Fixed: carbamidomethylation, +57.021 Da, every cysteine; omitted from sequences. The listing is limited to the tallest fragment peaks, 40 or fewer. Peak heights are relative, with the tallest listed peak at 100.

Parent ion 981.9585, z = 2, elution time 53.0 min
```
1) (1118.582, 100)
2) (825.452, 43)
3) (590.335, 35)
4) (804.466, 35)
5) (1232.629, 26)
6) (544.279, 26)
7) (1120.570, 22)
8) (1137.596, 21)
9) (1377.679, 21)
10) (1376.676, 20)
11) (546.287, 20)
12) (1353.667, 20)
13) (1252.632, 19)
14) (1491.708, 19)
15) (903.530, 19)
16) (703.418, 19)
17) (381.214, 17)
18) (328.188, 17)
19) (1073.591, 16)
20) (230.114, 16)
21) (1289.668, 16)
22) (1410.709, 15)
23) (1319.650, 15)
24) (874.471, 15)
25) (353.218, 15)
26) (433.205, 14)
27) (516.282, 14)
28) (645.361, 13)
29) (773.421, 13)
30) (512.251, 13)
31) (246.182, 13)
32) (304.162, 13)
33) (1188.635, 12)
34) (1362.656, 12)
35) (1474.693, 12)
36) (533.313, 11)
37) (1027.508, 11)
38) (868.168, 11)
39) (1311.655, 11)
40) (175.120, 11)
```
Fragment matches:
175.120,y1
304.162,y2
433.205,y3
546.287,y4
645.361,y5
773.421,y6
874.471,y7
1118.582,y9
1232.629,y10
1319.650,y11
1376.676,y12
1377.679,y12 13C
1474.693,y13-NH3
1491.708,y13
First choice: GLGDEDGSNPFTQVLEER
Reliability: firm, 99%
Competing matches: none found
Precursor mass error: +2.9 ppm; Backbone bonds with an ion: 12 of 17; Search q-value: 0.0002

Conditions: Organism of origin: Homo sapiens. Recorded for this sample: strain: HEK-293T; material: cells; genotype: Flag empty vector; treatment: anti-Flag immunoprecipitation; time: 48 h after transfection; extract: Flag M2-agarose pull-down, SDS-PAGE. The protease used was trypsin. Instrument = Orbitrap Fusion Lumos; fragmentation = HCD.